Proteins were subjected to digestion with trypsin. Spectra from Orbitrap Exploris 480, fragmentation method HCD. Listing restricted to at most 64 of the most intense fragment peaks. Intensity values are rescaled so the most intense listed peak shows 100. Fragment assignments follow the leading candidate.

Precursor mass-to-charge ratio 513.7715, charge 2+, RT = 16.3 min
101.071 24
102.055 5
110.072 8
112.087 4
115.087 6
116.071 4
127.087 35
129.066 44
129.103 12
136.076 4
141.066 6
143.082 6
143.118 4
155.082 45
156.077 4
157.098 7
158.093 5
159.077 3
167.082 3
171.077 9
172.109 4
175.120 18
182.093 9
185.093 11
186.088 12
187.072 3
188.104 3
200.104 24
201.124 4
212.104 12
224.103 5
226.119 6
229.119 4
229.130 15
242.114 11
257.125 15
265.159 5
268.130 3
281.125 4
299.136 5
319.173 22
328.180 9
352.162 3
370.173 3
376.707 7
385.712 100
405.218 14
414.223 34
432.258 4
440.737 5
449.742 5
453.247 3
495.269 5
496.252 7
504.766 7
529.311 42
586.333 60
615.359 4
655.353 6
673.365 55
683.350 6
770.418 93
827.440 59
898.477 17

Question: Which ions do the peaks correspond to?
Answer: 175.120 = y1; 319.173 = y3; 432.258 = y4; 529.311 = y5; 586.333 = y6; 673.365 = y7; 770.418 = y8; 385.712 = y8++; 827.440 = y9; 414.223 = y9++; 898.477 = y10; 449.742 = y10++; 129.066 = b2; 200.104 = b3; 257.125 = b4; 158.093 = y1-NH3; 655.353 = y7-H2O; 328.180 = y7-H2O++; 376.707 = y8-H2O++; 405.218 = y9-H2O++; 440.737 = y10-H2O++; 182.093 = b3-H2O; 101.071 = a2; 172.109 = a3; 229.130 = a4; 504.766 = parent-H2O++; 115.087 = int. AA-CO; 127.087 = int. GP-CO; 143.082 = int. AA; 155.082 = int. GP; 157.098 = int. PS-CO; 167.082 = int. PS-H2O; 185.093 = int. PS; 224.103 = int. GPS-H2O; 226.119 = int. AGP; 242.114 = int. GPS; 299.136 = int. GPSG; 112.087 = immonium R-NH3

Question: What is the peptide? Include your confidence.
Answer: GAAGPSGPIGSR
Probability correct: 99%

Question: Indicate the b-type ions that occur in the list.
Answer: b2, b3 and b4.